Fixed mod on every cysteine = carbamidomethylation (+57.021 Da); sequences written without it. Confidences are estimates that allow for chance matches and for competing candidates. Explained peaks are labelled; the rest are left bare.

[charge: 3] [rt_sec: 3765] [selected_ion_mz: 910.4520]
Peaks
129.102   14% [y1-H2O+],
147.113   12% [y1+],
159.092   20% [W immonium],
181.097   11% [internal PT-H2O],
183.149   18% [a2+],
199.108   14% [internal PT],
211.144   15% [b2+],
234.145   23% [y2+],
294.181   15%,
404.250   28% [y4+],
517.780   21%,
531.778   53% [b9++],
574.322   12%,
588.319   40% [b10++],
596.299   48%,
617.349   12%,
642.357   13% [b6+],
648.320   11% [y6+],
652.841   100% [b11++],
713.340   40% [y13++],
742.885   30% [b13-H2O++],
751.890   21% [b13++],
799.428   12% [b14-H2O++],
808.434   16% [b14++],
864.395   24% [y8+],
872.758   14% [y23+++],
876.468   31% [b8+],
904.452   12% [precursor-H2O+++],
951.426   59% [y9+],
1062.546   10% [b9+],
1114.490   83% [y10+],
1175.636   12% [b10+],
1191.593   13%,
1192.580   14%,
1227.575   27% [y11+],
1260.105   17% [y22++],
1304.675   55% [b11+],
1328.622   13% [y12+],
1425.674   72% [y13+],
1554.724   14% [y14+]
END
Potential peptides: {"LPSSTRPHWLEPTIYSSEEDGLSK": "secure"}
Molecular formula: C121H185N31O41
Precursor error: -0.1 ppm
From protein: Autophagy-related protein 2 homolog B (ATG2B, Q96BY7)
Protein positions: 1134-1157
Order taken from the database: S3-R6, P7-H8, S17-E18, E19-D20, G21-L22

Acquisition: The sample was sourced from Homo sapiens. Experimental condition: material: kidney tissue; method: LC-MS/MS, Q Exactive HF. The peptides come from proteins digested with trypsin. Fragmentation = HCD.